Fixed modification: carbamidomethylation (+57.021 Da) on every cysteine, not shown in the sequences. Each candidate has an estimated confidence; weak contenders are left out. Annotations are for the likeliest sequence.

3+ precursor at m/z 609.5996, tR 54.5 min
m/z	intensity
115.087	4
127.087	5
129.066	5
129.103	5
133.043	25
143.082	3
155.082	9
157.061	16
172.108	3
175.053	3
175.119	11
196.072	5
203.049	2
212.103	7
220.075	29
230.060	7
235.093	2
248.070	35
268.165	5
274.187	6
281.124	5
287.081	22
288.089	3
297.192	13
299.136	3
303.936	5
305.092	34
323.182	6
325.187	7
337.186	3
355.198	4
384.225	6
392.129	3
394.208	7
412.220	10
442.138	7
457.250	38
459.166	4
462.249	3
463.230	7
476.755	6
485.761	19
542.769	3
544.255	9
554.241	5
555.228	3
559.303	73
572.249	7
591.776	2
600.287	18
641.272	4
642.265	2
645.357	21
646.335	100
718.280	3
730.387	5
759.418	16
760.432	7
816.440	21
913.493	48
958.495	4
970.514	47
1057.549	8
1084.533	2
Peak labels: 175.119 (y1+) | 718.280 (b6+) | 133.043 (imm(C(cam)))
Best candidate: MREGDELCGQEEAFR
Probability: 0.60
Close rivals: none
Looks chimeric with: CSGPGLSPGMVR (2+), giving 248.070 (b2+) | 274.187 (y2+) | 305.092 (b3+) | 459.166 (b5+) | 462.249 (y4+) | 559.303 (y5+) | 572.249 (b6+) | 646.335 (y6+) | 759.418 (y7+) | 816.440 (y8+) | 913.493 (y9+) | 970.514 (y10+) | 1057.549 (y11+)

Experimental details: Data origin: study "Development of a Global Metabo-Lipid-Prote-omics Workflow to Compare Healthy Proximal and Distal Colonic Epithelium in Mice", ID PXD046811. The biological material was derived from Mus musculus. Sample conditions: genotype: wild type; health: healthy. Proteolytic enzyme: trypsin. Instrument: Q Exactive HF-X (fragmentation by HCD).